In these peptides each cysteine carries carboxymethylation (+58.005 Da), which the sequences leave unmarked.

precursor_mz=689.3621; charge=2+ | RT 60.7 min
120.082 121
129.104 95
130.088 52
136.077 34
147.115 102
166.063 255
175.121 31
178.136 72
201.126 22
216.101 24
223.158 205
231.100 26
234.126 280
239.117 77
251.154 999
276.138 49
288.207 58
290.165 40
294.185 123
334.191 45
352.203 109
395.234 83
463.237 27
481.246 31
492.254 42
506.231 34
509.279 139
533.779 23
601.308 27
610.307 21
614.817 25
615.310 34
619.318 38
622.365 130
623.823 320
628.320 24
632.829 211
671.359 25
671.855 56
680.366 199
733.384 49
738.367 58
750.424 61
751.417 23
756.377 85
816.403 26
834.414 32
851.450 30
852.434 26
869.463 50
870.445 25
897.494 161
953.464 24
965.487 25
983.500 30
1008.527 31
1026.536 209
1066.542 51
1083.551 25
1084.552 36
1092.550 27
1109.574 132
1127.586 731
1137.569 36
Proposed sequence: LHTEFQLNTFK, probability 99%
PTMs: none
Chemical formula: C64H96N16O18
Theoretical neutral mass: 1376.7089 Da
Precursor error: +0.6 ppm
Bond coverage: 10 of 10
Neutral mass: 1376.710 Da
Marked peaks: 147.115 -> y1+; 294.185 -> y2+; 395.234 -> y3+; 509.279 -> y4+; 622.365 -> y5+; 750.424 -> y6+; 897.494 -> y7+; 1026.536 -> y8+; 1127.586 -> y9+; 632.829 -> y10++; 251.154 -> b2+; 352.203 -> b3+; 481.246 -> b4+; 628.320 -> b5+; 756.377 -> b6+; 869.463 -> b7+; 983.500 -> b8+; 492.254 -> b8++; 1084.552 -> b9+; 129.104 -> y1-H2O+; 130.088 -> y1-NH3+; 1008.527 -> y8-H2O+; 1109.574 -> y9-H2O+; 623.823 -> y10-H2O++; 334.191 -> b3-H2O+; 463.237 -> b4-H2O+; 610.307 -> b5-H2O+; 738.367 -> b6-H2O+; 851.450 -> b7-H2O+; 852.434 -> b7-NH3+; 1066.542 -> b9-H2O+; 533.779 -> b9-H2O++; 223.158 -> a2+; 680.366 -> p-H2O++; 216.101 -> internal NT; 231.100 -> internal TE; 239.117 -> internal HT; 276.138 -> internal FQ; 506.231 -> internal TEFQ; 120.082 -> F immonium

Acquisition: Sample from Sus scrofa. Recorded for this sample: material: small intestinal submucosa; treatment: decellularized (commercial). The sample was digested using trypsin. The experiment used Orbitrap Fusion as its mass spectrometer.